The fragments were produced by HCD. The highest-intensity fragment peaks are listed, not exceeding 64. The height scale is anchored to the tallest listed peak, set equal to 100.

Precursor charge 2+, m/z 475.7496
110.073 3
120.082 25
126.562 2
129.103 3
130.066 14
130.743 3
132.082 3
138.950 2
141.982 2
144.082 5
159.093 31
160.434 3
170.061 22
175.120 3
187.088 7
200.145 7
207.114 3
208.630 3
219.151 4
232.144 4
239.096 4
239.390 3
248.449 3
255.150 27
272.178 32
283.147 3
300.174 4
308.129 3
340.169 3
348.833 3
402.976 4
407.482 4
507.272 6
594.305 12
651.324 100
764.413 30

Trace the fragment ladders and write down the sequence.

Precursor m/z 475.7496, charge 2+, neutral mass 949.485 Da.

Series: y; read from: C-terminus; start: water plus a proton (19.018):
y1 175.120: +156.102 = R
y2 232.144: +57.024 = G
y4 507.272: +275.128 = tentatively F + Q, or K + M(+15.99), order unknown
y5 594.305: +87.033 = S
y6 651.324: +57.019 = G
y7 764.413: +113.089 = L/I
End of the y ladder to MH+: 186.08 = W

What the steps support is WLGS{275.128}GR; they leave the rest open. L is written for L/I.

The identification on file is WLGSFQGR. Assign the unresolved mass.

Gap 275.128 -> FQ (275.127)
Its calculated mass is 949.477 Da, and the precursor gives 949.485.

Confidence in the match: very strong, 99%
Annotation: 651.324 -> y6, 272.178 -> a2, 159.093 -> imm(W), 764.413 -> y7, 120.082 -> imm(F), 594.305 -> y5, 507.272 -> y4, 232.144 -> y2, 300.174 -> b2, 175.120 -> y1